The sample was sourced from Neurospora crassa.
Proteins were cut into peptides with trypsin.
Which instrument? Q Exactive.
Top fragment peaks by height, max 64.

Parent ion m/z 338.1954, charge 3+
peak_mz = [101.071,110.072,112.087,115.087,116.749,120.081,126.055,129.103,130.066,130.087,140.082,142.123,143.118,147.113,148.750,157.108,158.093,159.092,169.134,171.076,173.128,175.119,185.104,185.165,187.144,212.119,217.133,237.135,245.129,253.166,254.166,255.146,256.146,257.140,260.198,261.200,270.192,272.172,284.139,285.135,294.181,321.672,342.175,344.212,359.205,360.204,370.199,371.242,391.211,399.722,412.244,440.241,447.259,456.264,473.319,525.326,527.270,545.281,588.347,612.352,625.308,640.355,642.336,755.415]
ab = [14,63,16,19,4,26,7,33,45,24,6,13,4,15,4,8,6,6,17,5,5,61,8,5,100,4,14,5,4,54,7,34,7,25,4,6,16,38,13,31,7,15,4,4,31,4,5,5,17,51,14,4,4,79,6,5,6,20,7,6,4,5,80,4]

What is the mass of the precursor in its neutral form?
That works out to 1011.564 Da: (m/z − 1.00728) × 3.

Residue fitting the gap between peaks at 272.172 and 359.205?
The residue mass of serine (S) is 87.032, which matches the gap of 87.033.

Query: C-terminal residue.
R, that is, arginine.

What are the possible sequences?
TIRPWSPR [99%]

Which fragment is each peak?
112.09 immonium R-NH3
157.11 y1-H2O
158.09 y1-NH3
159.09 immonium W
175.12 y1
187.14 a2
255.15 y2-NH3
256.15 int PW-CO
270.19 int IR
272.17 y2
284.14 int PW
321.67 y5^2
342.18 y3-NH3
359.21 y3
371.24 b3
391.21 y6-NH3^2
399.72 y6^2
440.24 int RPW
447.26 y7-H2O^2
456.26 y7^2
527.27 y4-H2O
545.28 y4
625.31 y5-NH3
642.34 y5